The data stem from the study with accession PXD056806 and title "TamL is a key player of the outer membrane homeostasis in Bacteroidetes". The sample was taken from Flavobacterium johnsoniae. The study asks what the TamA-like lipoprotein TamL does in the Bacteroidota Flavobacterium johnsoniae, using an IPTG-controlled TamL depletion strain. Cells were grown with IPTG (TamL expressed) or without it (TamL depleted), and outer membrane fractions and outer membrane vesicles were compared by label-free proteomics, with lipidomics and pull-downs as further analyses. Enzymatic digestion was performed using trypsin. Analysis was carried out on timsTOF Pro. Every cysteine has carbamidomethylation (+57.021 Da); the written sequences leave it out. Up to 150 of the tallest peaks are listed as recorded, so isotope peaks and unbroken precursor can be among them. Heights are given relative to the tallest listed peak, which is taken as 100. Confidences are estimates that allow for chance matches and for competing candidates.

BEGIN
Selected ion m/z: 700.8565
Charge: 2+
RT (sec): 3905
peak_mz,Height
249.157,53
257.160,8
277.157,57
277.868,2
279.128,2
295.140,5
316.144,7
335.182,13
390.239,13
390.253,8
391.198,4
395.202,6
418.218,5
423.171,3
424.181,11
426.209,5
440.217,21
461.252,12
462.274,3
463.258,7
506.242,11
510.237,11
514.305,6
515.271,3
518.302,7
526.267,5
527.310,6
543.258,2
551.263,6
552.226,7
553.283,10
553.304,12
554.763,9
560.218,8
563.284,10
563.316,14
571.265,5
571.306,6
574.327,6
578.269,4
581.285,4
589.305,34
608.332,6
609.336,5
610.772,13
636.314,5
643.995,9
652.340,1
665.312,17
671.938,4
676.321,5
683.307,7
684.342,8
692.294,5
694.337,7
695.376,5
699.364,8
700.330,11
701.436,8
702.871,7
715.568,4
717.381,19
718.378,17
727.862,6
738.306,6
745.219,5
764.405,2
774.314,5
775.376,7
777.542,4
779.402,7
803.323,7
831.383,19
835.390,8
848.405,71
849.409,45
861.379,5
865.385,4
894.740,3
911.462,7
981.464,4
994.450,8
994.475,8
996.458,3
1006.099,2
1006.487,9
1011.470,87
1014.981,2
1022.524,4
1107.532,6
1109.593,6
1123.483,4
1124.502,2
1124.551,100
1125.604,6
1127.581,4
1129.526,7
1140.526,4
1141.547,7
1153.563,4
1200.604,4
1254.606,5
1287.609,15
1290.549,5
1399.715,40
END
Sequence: IYLYMQQWQK [99%]
PTMs: none
Chemical formula: C67H97N15O16S
Monoisotopic mass: 1399.6958 Da
Cleavages seen: 8 of 9
Protein: SusD family protein (SAMN05444388_102202, A0A1M5IQ07)
Protein's organism: Flavobacterium johnsoniae
Order not shown by the fragments: W8-Q9
Ion assignments: 1124.55 is y8; 1011.47 is y7; 848.41 is y6; 277.16 is b2; 249.16 is a2; 849.41 is y6 13C; 589.31 is y4; 440.22 is internal YLY; 717.38 is y5; 831.38 is y6-NH3; 1287.61 is y9; 390.24 is b3; 553.30 is b4; 461.25 is y3; 506.24 is y7++; 257.16 is y2-H2O; 684.34 is b5; 994.45 is y7-NH3; 1107.53 is y8-NH3; 1254.61 is b9; 571.27 is internal QQWQ; 423.17 is internal YMQ